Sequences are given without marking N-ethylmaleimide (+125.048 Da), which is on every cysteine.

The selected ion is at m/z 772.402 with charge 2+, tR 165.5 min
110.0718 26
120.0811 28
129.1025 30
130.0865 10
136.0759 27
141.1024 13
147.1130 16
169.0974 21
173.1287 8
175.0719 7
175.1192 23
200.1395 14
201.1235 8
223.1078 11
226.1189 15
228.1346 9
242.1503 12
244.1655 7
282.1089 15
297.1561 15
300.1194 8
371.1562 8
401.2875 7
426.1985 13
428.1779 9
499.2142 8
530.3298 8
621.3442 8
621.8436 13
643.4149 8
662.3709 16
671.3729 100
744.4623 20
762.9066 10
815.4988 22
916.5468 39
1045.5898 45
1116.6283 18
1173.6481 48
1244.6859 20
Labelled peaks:
- y1, 175.1192
- y3, 401.2875
- y4, 530.3298
- y5, 643.4149
- y6, 744.4623
- y7, 815.4988
- y8, 916.5468
- y9, 1045.5898
- y10, 1116.6283
- y11, 1173.6481
- y12, 1244.6859
- y13(2+), 671.3729
- b3, 300.1194
- b4, 371.1562
- b5, 428.1779
- b6, 499.2142
- y13-18(2+), 662.3709
- b3-18, 282.1089
- a2, 175.0719
- PA-28 internal, 141.1024
- PA internal, 169.0974
- PAG internal, 226.1189
- PAGA internal, 297.1561
- PAGAE internal, 426.1985
Assignment: DSPAGAETATLELLR
Match confidence: confident, 99%
Modifications: none
Molecular formula: C65H110N18O25
Monoisotopic mass: 1542.7890 Da
Share of listed intensity explained: 68%
Backbone bonds with an ion: 12 of 14
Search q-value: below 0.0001
Observed mass: 1542.789 Da

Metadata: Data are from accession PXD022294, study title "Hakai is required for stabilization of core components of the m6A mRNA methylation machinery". The sample analysed here came from Drosophila melanogaster. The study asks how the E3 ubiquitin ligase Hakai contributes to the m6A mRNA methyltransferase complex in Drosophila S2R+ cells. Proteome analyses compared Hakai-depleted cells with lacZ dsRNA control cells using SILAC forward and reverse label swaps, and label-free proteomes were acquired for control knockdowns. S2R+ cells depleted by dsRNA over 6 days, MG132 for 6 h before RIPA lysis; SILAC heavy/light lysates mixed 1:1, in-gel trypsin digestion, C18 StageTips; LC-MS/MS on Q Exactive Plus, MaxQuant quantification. Sample details: strain: S2R+; material: cells; genotype: control knockdown (lacZ dsRNA). enzyme=trypsin. The instrument was Q Exactive Plus, and the fragmentation method was HCD.